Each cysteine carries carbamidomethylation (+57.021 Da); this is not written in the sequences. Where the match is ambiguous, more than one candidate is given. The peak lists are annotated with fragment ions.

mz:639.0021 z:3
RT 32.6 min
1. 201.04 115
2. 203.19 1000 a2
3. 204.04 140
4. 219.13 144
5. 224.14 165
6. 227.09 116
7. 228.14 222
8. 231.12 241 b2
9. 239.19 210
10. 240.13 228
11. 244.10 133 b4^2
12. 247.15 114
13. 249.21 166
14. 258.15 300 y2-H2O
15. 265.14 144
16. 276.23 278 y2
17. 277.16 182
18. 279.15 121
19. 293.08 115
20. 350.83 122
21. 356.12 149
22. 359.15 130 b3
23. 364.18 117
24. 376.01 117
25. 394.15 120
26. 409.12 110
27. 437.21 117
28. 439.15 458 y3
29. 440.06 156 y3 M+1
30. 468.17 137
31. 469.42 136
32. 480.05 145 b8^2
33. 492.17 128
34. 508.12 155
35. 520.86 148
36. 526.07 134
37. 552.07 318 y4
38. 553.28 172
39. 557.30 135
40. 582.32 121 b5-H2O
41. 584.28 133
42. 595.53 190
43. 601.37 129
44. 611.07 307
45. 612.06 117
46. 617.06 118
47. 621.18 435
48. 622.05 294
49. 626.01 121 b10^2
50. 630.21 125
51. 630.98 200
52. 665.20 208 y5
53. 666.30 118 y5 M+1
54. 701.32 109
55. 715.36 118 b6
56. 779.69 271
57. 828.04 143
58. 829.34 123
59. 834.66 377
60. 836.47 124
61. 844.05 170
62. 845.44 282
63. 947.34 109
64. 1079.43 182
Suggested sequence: MVQKLDKDEYLIYEK 0.99
Elemental formula: C87H139N19O27S | Monoisotopic mass: 1913.9809 Da | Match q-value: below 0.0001 | Neutral mass: 1913.984 Da | Residues the ladder does not order: M1-V2, L5-D6, K7-D8, E9-Y10, E14-K15

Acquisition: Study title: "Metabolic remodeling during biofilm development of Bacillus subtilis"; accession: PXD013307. Organism of origin: Bacillus subtilis subsp. subtilis NCIB 3610 = ATCC 6051 = DSM 10. Digest: trypsin. Note that fragmentation was by HCD. Fragment m/z values are accurate only to about 0.5.